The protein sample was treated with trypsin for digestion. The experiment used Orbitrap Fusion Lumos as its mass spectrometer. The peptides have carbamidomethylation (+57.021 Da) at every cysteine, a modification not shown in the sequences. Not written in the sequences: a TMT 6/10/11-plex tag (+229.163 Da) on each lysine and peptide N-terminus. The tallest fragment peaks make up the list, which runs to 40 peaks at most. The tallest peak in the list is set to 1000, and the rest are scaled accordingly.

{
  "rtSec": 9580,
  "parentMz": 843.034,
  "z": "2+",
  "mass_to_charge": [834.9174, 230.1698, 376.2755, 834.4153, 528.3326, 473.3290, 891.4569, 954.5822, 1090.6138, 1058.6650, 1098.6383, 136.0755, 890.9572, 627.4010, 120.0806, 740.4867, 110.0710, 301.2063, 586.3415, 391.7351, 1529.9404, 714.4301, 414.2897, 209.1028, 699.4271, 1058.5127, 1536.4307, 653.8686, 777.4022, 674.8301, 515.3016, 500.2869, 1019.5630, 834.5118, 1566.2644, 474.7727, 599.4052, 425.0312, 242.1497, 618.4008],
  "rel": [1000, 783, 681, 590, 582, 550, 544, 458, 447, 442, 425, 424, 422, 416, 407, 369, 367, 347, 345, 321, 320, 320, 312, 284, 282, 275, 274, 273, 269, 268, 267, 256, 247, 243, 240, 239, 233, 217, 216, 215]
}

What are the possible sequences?
ALNVIVDLLEK
Posterior probability: 0.99

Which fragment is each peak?
mz,ion
230.17,tag ion
301.21,b1
376.28,y1
414.29,b2
528.33,b3
599.41,a4
618.40,y3
627.40,b4
740.49,b5
834.51,parent-NH3²⁺
954.58,b7
1058.67,y7